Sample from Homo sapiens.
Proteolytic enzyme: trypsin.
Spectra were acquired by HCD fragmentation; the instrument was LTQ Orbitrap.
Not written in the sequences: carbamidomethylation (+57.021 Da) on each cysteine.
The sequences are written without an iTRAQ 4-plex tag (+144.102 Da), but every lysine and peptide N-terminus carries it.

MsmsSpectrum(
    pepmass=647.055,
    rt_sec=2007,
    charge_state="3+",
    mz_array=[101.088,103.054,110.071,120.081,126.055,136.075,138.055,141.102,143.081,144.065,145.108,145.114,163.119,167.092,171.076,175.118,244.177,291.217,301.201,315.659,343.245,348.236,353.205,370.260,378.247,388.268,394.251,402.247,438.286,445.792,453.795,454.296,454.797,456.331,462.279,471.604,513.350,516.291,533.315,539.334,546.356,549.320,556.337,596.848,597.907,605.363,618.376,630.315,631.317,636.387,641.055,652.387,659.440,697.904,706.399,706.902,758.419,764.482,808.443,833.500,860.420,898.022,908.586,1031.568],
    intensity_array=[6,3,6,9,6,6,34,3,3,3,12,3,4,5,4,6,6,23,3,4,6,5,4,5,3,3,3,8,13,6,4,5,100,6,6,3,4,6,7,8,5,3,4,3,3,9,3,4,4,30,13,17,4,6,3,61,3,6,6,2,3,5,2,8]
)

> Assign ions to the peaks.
[(291.22, "y_1 +K"), (438.29, "y_2 +F"), (539.33, "y_3 +T"), (636.39, "y_4 +P"), (908.59, "y_5 +K"), (454.80, "y_5^2+"), (833.50, "y_10^2+"), (546.36, "b_2 +EK"), (659.44, "b_3 +L"), (394.25, "b_4^2+ +Q"), (1031.57, "b_6 +ED"), (516.29, "b_6^2+"), (652.39, "b_7^2+ +K"), (618.38, "y_4-H2O"), (445.79, "y_5-H2O^2+"), (641.06, "p-H2O^3+"), (370.26, "internal-KP"), (120.08, "F immonium")]

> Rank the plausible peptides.
EKLQEDKPTFK
Confidence: 0.90

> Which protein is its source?
Caldesmon (CALD1, Q05682), residues 449 to 459.

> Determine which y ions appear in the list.
y1, y2, y3, y4, y5 and y10.